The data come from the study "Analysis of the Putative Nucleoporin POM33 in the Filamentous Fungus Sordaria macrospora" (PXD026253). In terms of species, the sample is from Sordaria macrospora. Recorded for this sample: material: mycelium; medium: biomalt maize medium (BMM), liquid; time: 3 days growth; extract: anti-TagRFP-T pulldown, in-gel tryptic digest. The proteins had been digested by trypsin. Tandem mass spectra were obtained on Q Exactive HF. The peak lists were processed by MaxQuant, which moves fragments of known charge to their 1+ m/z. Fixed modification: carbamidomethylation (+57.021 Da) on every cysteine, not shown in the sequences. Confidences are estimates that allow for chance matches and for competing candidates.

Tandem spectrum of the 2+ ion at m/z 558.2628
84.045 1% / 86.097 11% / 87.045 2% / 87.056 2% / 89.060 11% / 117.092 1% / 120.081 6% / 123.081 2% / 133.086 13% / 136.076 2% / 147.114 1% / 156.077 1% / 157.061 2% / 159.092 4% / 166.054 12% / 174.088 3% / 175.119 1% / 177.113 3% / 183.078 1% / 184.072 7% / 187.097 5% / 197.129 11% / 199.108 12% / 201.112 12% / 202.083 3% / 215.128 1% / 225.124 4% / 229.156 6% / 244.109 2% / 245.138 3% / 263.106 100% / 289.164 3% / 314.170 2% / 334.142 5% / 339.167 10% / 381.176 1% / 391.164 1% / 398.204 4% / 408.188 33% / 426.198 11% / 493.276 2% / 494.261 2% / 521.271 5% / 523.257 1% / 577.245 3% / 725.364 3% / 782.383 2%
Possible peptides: {"[Gln->pyro-Glu]-QINSLWGAPM[Oxidation]": "99%"}
Cleavages seen: 8 of 9 | Protein match: ER membrane protein complex subunit 1 (SMACR_01299, A0A8S8ZUR7) | Protein positions: 964-973 | Species: Sordaria macrospora | Neutral mass: 1114.511 Da | Order not fixed by the main ion series: Q1-I2
Labelled peaks:
84.045 1% "a1" / 86.097 11% "Imm-L/I" / 87.045 2% "?" / 87.056 2% "Imm-N" / 89.060 11% "?" / 117.092 1% "?" / 120.081 6% "?" / 123.081 2% "?" / 133.086 13% "?" / 136.076 2% "?" / 147.114 1% "?" / 156.077 1% "?" / 157.061 2% "?" / 159.092 4% "Imm-W" / 166.054 12% "y1" / 174.088 3% "int. NS-CO" / 175.119 1% "?" / 177.113 3% "?" / 183.078 1% "?" / 184.072 7% "int. NS-H2O" / 187.097 5% "?" / 197.129 11% "a2" / 199.108 12% "y2-CH4SO" / 201.112 12% "?" / 202.083 3% "int. NS" / 215.128 1% "?" / 225.124 4% "b2" / 229.156 6% "?" / 244.109 2% "int. WG" / 245.138 3% "?" / 263.106 100% "y2" / 289.164 3% "?" / 314.170 2% "?" / 334.142 5% "y3" / 339.167 10% "b3" / 381.176 1% "?" / 391.164 1% "y4" / 398.204 4% "a4" / 408.188 33% "b4-H2O" / 426.198 11% "b4" / 493.276 2% "?" / 494.261 2% "?" / 521.271 5% "b5-H2O" / 523.257 1% "?" / 577.245 3% "y5" / 725.364 3% "b6" / 782.383 2% "b7"